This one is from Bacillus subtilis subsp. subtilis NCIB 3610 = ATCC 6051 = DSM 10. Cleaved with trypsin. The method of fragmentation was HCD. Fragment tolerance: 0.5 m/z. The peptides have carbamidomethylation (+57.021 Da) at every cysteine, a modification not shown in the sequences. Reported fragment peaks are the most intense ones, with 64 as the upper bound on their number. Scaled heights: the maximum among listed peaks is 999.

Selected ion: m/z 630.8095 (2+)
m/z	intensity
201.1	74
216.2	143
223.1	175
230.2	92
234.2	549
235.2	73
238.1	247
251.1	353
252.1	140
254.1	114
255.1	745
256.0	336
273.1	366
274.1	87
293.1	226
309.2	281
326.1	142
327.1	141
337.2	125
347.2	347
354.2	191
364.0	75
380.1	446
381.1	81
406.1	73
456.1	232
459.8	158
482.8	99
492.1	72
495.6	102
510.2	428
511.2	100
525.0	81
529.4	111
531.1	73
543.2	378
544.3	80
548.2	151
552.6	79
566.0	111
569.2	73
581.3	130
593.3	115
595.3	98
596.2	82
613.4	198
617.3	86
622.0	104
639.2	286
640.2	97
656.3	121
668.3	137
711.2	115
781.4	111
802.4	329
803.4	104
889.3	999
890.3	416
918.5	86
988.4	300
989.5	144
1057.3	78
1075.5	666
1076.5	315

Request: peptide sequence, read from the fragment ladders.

Neutral precursor mass: 1259.604 Da, from m/z 630.8095 at charge 2+.

Starting from water plus a proton (19.018), the y series reads from the C-terminus:
y2 234.2: +215.2 = a gap consistent with K/Q + S, or N + T
y3 347.2: +113.0 = L/I
y4 510.2: +163.0 = Y
y5 639.2: +129.0 = E
y6 802.4: +163.2 = Y
y7 889.3: +86.9 = S
y8 988.4: +99.1 = V
y9 1075.5: +87.1 = S
Intact peptide (MH+) less the final y ion: 185.1 = a gap consistent with A + N, or G + K/Q

Combined: [gap 185.1]SVSYEYL[gap 215.2]. These steps give only the mass of each gap. L is written for L/I.

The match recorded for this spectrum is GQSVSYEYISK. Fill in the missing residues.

185.1 Da is GQ, whose residues add up to 185.080.
215.2 Da is SK, whose residues add up to 215.127.
The peptide's calculated mass is 1259.603 Da.

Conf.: near certain
Annotation: y7 (889.3) | b3-H2O (255.1) | y9 (1075.5) | y2 (234.2) | y4 (510.2) | y7 isotope (890.3) | b3 (273.1) | y3 (347.2) | y6 (802.4) | y9 isotope (1076.5) | y8 (988.4) | y5 (639.2) | b4-H2O (354.2) | y8 isotope (989.5) | y6 isotope (803.4) | p-H2O²⁺ (622.0) | y4 isotope (511.2) | y5 isotope (640.2) | y9-H2O (1057.3) | y4-H2O (492.1)